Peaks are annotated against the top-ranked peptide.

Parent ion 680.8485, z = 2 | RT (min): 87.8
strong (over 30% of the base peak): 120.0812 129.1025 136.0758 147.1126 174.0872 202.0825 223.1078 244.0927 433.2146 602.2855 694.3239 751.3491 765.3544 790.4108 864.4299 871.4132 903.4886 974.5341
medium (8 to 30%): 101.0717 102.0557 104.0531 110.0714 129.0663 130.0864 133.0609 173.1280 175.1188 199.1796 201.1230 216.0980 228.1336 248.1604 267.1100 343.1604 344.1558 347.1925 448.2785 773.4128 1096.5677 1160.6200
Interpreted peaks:
147.1126,y1
347.1925,y3
790.4108,y7
903.4886,y8
974.5341,y9
202.0825,b2
129.1025,y1-H2O
130.0864,y1-NH3
174.0872,a2
344.1558,int(SGQA)
101.0717,imm. Q
102.0557,imm. E
104.0531,imm. M
Top hit: NSGQAIAQMLAEK
Confidence in the match: 0.99
Modified residues: none
Error: +0.6 ppm
Share of listed intensity explained: 32%
Cleavages seen: 6 of 12
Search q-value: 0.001
Measured neutral mass: 1359.682 Da
Residues whose order the peaks leave open: N1-S2, G3-Q4, A7-L10, A11-E12

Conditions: The protease used was trypsin. Run on Q Exactive HF, fragmented with HCD.